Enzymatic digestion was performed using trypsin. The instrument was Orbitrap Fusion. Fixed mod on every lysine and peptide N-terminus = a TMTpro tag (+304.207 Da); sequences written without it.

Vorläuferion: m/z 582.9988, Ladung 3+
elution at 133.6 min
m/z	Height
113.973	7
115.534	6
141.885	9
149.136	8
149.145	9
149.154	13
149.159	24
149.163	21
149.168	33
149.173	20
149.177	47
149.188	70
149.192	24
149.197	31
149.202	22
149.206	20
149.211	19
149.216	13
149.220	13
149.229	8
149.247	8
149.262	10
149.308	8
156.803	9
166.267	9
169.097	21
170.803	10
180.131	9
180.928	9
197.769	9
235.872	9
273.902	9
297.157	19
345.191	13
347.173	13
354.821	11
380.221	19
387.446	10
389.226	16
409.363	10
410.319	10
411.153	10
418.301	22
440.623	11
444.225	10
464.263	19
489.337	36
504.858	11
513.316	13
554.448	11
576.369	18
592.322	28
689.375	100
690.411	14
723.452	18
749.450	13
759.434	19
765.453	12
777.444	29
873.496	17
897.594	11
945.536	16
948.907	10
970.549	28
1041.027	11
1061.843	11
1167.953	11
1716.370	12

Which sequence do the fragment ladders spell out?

Charge 3+ and m/z 582.9988 put the neutral mass of the precursor at 1745.975 Da.

y ladder (C-terminus first), start = water + proton (19.018):
y ion 464.263: +445.245 = a stretch of undetermined residues
y ion 592.322: +128.059 = Q
y ion 689.375: +97.053 = P
y ion 873.496: +184.121 = possibly A + L/I
y ion 970.549: +97.053 = P
The whole peptide (MH+) lies 776.43 above the last y ion, matching a stretch of undetermined residues

b ladder (N-terminus first), start = proton (1.007):
b1 418.301: +417.294 = L/I with the terminal +304.21
b2 489.337: +71.036 = A
b3 576.369: +87.032 = S
b4 690.411: +114.042 = N
b5 777.444: +87.033 = S
b7 945.536: +168.092 = possibly A + P

Between the cleavages of b 945.536 and y 873.496, by the precursor mass: 71.04 = A
Between the cleavages of b 945.536 and y 689.375, by the precursor mass: 113.08 = L/I

From these steps alone: LASNSPALPQ<445.245>. L stands for leucine or isoleucine, which have the same mass.

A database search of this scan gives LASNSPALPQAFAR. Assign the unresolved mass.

The gap of 445.245 is AFAR, calculated 445.244.
Total: 1745.975 Da calculated, 1745.975 Da from the precursor.

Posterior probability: 0.99
Interpreted peaks: 464.263 -> y(4), 592.322 -> y(5), 689.375 -> y(6), 345.191 -> y(6)++, 873.496 -> y(8), 970.549 -> y(9), 418.301 -> b(1), 489.337 -> b(2), 576.369 -> b(3), 690.411 -> b(4), 777.444 -> b(5), 945.536 -> b(7), 759.434 -> b(5)-H2O, 749.450 -> a(5), 297.157 -> internal PQA, 347.173 -> internal QAF, 444.225 -> internal PQAF